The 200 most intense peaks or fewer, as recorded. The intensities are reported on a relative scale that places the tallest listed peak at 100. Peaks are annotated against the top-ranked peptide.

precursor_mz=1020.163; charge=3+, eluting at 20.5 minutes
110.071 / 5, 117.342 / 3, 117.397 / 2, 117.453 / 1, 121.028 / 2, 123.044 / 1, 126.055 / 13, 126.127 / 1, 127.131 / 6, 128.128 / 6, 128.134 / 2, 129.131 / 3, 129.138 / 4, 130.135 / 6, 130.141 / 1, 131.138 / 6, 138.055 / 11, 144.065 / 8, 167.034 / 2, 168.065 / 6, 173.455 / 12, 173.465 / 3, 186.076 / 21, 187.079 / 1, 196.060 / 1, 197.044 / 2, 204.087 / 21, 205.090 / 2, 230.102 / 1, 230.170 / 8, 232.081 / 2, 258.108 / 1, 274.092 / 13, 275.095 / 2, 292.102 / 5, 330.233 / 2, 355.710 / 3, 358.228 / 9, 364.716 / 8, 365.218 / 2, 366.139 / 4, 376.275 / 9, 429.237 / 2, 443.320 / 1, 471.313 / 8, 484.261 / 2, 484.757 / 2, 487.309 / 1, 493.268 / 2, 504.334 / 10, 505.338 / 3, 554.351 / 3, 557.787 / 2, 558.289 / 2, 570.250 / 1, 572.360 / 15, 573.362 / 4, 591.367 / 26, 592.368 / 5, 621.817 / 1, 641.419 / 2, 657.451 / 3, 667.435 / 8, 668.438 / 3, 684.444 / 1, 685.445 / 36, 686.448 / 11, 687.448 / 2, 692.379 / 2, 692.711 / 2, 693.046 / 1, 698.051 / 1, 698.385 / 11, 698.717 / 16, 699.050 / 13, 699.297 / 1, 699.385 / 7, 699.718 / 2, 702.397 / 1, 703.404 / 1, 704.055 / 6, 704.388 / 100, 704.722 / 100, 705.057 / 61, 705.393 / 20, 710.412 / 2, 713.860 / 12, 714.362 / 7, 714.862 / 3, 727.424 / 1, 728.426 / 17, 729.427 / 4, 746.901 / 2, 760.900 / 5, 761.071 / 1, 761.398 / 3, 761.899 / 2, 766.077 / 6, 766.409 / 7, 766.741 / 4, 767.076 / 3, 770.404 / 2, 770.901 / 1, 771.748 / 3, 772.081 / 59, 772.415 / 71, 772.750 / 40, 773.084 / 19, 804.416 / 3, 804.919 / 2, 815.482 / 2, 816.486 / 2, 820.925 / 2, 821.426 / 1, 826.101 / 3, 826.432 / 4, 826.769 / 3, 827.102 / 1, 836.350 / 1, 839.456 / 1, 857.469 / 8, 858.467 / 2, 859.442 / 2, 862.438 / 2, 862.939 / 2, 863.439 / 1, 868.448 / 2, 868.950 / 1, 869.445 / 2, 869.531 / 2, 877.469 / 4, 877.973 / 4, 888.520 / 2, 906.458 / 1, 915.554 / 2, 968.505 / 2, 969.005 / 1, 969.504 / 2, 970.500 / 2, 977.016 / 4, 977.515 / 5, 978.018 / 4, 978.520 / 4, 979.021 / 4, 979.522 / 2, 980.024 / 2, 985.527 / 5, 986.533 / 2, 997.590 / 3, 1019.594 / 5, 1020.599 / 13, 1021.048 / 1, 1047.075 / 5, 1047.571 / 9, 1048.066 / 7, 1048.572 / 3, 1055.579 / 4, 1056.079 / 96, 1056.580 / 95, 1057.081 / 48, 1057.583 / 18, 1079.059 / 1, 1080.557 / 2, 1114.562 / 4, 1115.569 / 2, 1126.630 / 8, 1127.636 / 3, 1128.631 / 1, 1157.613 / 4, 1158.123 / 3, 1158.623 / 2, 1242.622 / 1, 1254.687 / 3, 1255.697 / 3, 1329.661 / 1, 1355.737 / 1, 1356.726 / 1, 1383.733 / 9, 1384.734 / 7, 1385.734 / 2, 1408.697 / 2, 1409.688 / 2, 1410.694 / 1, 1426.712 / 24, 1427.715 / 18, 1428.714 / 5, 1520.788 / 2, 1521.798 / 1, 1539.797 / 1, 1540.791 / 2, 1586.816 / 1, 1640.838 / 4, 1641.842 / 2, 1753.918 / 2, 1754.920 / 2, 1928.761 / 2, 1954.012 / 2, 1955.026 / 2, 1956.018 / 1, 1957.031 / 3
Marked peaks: 704.388 (Y0^3); 704.722 (Y0^3 M+1); 1056.079 (Y0^2); 1056.580 (Y0^2 M+1); 772.415 (Y1^3 M+1); 705.057 (Y0^3 M+2); 772.081 (Y1^3); 1057.081 (Y0^2 M+2); 772.750 (Y1^3 M+2); 685.445 (b4); 591.367 (y3); 1426.712 (y10); 204.087 (HexNAc oxonium); 186.076 (HexNAc-H2O oxonium); 705.393 (Y0^3 M+3); 773.084 (Y1^3 M+3); 1427.715 (y10 M+1); 1057.583 (Y0^2 M+3); 728.426 (y4); 572.360 (b3); 274.092 (NeuAc-H2O oxonium); 713.860 (y10^2); 686.448 (b4 M+1); 138.055 (HexNAc fragment oxonium); 504.334 (y2); 358.228 (b1); 1383.733 (b10); 376.275 (y1); 471.313 (b2); 230.170 (whole tag); 667.435 (b4-18); 1126.630 (b8); 144.065 (HexNAc fragment oxonium); 364.716 (y4^2); 857.469 (y5); 1384.734 (b10 M+1); 714.362 (y10^2 M+1); 127.131 (tag reporter); 130.135 (tag reporter); 128.128 (tag reporter); 131.138 (tag reporter); 168.065 (HexNAc-2H2O oxonium); 110.071 (imm H); 592.368 (y3 M+1); 292.102 (NeuAc oxonium); 760.900 (b11^2); 985.527 (y6); 1428.714 (y10 M+2); 729.427 (y4 M+1); 1640.838 (y12); 366.139 (HexHexNAc oxonium); 877.469 (y13^2); 573.362 (b3 M+1); 129.138 (tag reporter); 1157.613 (Y1^2); 1114.562 (y7); 877.973 (y13^2 M+1); 1158.123 (Y1^2 M+1); 668.438 (b4-18 M+1); 997.590 (b7); 129.131 (tag reporter); 714.862 (y10^2 M+2); 1127.636 (b8 M+1); 657.451 (a4); 355.710 (y4-18^2); 1254.687 (b9); 761.398 (b11^2 M+1); 1255.697 (b9 M+1); 804.416 (b12^2); 554.351 (b3-18); 505.338 (y2 M+1); 986.533 (y6 M+1); 330.233 (a1); 365.218 (y4^2 M+1); 1753.918 (y13); 804.919 (b12^2 M+1); 557.787 (y7^2); 1754.920 (y13 M+1); 1641.842 (y12 M+1); 869.445 (b13^2 M+2); 820.925 (y12^2); 493.268 (y6^2); 1409.688 (y10-17); 484.757 (y6-17^2); 1385.734 (b10 M+2); 969.504 (y6-17 M+1); 761.899 (b11^2 M+2); 869.531 (b6); 687.448 (b4 M+2); 1115.569 (y7 M+1); 205.090 (HexNAc oxonium M+1); 558.289 (y7^2 M+1); 859.442 (b13-18^2); 858.467 (y5 M+1); 868.448 (b13^2); 1158.623 (Y1^2 M+2); 1520.788 (b11); 429.237 (y5^2); 968.505 (y6-17); 484.261 (y6-18^2); 1408.697 (y10-18); 1540.791 (y11 M+1); 275.095 (NeuAc-H2O oxonium M+1); 970.500 (y6-17 M+2); 710.412 (y4-18); 128.134 (tag reporter); 770.404 (y11^2); 1539.797 (y11); 1521.798 (b11 M+1); 187.079 (HexNAc-H2O oxonium M+1); 868.950 (b13^2 M+1); 443.320 (a2); 1242.622 (y8); 821.426 (y12^2 M+1); 839.456 (y5-18); 1410.694 (y10-17 M+1); 1355.737 (a10); 1128.631 (b8 M+2); 126.127 (tag reporter); 770.901 (y11^2 M+1); 130.141 (tag reporter); 570.250 (internal PSQEQ); 258.108 (internal QE); 699.297 (internal PSQEQE)
Top hit: (tmt)-QITIPSQEQEHSQK(tmt) with O-linked sugar of composition HexNAc1Hex1NeuAc2 (+947.323 Da); the site is not settled
Confidence in the match: 90%

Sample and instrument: Material from Homo sapiens was analysed. Sample details: material: sperm from semen; clinical group: normal. Protein digestion was performed with trypsin. Instrument used: Orbitrap Fusion. Fragmentation used: HCD.